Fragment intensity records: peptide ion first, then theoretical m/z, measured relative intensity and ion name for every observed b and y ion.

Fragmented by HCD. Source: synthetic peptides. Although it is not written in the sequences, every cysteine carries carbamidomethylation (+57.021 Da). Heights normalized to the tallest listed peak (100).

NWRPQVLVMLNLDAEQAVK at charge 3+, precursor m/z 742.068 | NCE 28
147.1128=26 = y1
229.1190=3 = b3^2
246.1812=8 = y2
301.1295=2 = b2
317.2183=10 = y3
341.6746=6 = b5^2
391.2088=27 = b6^2
437.2375=1 = y8^2
445.2769=12 = y4
447.7509=66 = b7^2
457.2306=9 = b3
494.2589=2 = y9^2
497.2851=97 = b8^2
550.8010=2 = y10^2
562.8053=38 = b9^2
574.3195=15 = y5
616.3212=2 = y11^2
619.3474=20 = b10^2
645.3566=30 = y6
676.3688=8 = b11^2
682.3420=10 = b5
732.9108=24 = b12^2
760.3835=100 = y7
781.4104=42 = b6
873.4677=49 = y8
890.4642=2 = b15^2
894.4944=65 = b7
954.4935=4 = b16^2
987.5106=98 = y9
990.0120=4 = b17^2
993.5629=84 = b8
1100.5946=36 = y10
1124.6034=57 = b9
1231.6351=22 = y11
1237.6874=9 = b10
1330.7035=7 = y12
1351.7303=4 = b11

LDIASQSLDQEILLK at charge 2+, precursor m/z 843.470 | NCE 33
147.1128=59 = y1
229.1183=100 = b2
260.1969=32 = y2
342.2024=95 = b3
373.2809=40 = y3
413.2395=18 = b4
486.3650=26 = y4
500.2715=19 = b5
615.4076=13 = y5
628.3301=12 = b6
743.4662=25 = y6
858.4931=31 = y7
971.5771=27 = y8
1058.6093=85 = y9
1186.6677=22 = y10
1273.6998=74 = y11
1344.7369=39 = y12

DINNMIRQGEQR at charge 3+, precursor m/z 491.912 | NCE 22
229.1183=9 = b2
303.1775=2 = y2
343.1612=1 = b3
387.2043=5 = y6^2
429.2185=1 = b7^2
443.7463=9 = y7^2
457.2041=1 = b4
489.2416=2 = y4
509.2665=5 = y8^2
566.2880=13 = y9^2
588.2446=2 = b5
617.3002=2 = y5
623.3094=100 = y10^2